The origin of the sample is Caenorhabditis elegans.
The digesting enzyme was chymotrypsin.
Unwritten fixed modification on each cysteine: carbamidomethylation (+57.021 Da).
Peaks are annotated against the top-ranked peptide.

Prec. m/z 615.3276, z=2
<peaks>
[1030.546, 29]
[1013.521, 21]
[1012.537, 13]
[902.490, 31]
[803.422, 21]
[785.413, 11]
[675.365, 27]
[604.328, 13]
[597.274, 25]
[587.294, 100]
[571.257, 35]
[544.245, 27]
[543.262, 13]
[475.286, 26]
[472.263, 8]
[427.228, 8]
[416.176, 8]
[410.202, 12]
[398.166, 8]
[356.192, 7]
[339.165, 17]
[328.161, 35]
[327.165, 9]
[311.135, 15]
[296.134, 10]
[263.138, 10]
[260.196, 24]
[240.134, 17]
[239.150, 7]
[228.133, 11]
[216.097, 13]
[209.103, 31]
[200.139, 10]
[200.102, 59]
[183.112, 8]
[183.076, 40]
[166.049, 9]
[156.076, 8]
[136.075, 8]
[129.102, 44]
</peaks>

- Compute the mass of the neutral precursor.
  It comes to 1228.641 Da, via (m/z − 1.00728) × 2.

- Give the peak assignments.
  260.196 [y2 +KL], 475.286 [y4 +SQ], 604.328 [y5 +E], 675.365 [y6 +A], 803.422 [y7 +Q], 902.490 [y8 +V], 1030.546 [y9 +Q], 200.102 [b2 +AQ], 328.161 [b3 +Q], 427.228 [b4 +V], 785.413 [y7-H2O], 1012.537 [y9-H2O], 1013.521 [y9-NH3], 183.076 [b2-NH3], 311.135 [b3-NH3], 410.202 [b4-NH3], 200.139 [internal-QV-CO], 216.097 [internal-SQ], 228.133 [internal-QV], 356.192 [internal-QQV], 416.176 [internal-QAES]

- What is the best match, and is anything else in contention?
  AQQVQAESQKL
How sure: 0.99
Also possible: n/a

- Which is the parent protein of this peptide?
  Chondroitin proteoglycan 3 (cpg-3, Q21771), residues 120 to 130.

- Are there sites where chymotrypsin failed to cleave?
  No missed sites.